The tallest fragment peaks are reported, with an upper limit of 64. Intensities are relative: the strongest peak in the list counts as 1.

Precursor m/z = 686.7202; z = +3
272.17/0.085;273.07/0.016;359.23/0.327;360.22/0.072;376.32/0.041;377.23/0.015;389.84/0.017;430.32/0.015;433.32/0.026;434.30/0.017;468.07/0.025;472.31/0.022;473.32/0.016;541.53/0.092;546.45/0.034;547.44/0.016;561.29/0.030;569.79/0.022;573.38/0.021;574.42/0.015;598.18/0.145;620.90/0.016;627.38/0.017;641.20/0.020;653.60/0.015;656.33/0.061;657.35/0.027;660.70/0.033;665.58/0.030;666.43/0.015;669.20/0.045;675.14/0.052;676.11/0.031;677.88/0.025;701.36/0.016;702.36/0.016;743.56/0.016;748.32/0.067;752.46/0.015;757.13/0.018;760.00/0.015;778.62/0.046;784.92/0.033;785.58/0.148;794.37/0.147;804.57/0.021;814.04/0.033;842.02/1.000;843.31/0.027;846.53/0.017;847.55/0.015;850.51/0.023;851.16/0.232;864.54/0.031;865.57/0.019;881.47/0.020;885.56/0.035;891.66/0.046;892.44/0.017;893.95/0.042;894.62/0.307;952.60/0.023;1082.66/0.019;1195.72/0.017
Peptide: [+229.1629]-QSPPLSLEIYQTLSPR
Conf.: 0.98
Other contenders: none
Mods: a TMT 6/10/11-plex tag on the N-terminus
Elemental formula: C90[13C]4H153N22[15N]O28
Theoretical neutral mass: 2057.1360 Da
Share of listed intensity explained: 33%
Bonds covered: 8 of 15
From protein: Stromal interaction molecule 2 (STIM2, Q9P246)
Taxon: Homo sapiens
Order not fixed by the main ion series: S2-L7, Y10-Q11, P15-R16
Peak labels: y3 359.23 | y15++ 851.16 | b12++ 794.37 | b9++ 598.18 | b8++ 541.53 | y2 272.17 | y3 isotope 360.22 | b14++ 893.95 | b12-H2O++ 784.92 | y7 864.54 | b7 952.60 | b13++ 850.51 | y4 472.31 | y5 573.38 | y7 isotope 865.57

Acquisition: The material is from Homo sapiens. Recorded for this sample: run type: fraction series; strain: Jurkat; material: cells; health: T-cell acute lymphoblastic leukemia cell line; time: 4 hours; tmt channels: vehicle (DMSO) x3, ALV1 1 µM, ALV2 1 µM; fraction: 16. Proteins were digested with trypsin. Acquired on Orbitrap Fusion Lumos with CID. Expect fragment mass errors of up to 0.5 m/z.